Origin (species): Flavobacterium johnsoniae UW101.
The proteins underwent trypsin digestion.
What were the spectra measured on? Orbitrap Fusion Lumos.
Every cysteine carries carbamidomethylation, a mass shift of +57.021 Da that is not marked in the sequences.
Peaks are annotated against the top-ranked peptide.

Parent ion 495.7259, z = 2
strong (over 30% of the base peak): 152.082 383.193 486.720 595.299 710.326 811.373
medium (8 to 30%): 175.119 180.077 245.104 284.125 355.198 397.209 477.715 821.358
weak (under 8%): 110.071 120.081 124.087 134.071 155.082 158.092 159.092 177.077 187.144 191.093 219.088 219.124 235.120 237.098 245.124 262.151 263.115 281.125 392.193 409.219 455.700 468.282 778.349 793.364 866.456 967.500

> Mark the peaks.
y1	175.12
y2	262.15
y3	409.22
y4	595.30
y5	710.33
y6	811.37
b1	180.08
b2	281.13
y1-17	158.09
y2-17	245.12
y3-17	392.19
y6-18	793.36
b2-18	263.12
a1	152.08
parent-18(2+)	486.72
H immonium	110.07
F immonium	120.08
W immonium	159.09

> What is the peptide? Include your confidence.
#1 (+42.01)-HTDWFSR (confidence 85%)

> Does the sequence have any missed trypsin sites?
None were missed.